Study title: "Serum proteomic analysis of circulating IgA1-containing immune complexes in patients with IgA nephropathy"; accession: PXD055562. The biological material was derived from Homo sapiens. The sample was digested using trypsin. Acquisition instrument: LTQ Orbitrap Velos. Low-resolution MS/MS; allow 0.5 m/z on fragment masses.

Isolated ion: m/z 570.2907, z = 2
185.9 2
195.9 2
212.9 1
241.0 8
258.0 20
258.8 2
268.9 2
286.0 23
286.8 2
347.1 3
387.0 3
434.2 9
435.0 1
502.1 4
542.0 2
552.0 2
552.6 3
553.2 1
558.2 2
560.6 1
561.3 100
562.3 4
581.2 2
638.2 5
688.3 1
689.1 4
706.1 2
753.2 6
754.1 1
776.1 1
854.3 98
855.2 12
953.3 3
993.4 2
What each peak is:
561.3  p-H2O(2+)
434.2  y4
689.1  b7-NH3
706.1  b7
993.4  b10
688.3  b7-H2O
435.0  y4 13C
Candidate peptides: {"ASNSSMKSSIK": "strong, 90%"}
PTMs: none
Molecular formula: C45H82N14O18S
Calculated monoisotopic mass: 1138.5652 Da
Precursor error: +1.4 ppm
Intensity explained: 36%
Bond coverage: 2 of 10
From protein: HAUS augmin-like complex subunit 3 (HAUS3, Q68CZ6)
Taxon: Homo sapiens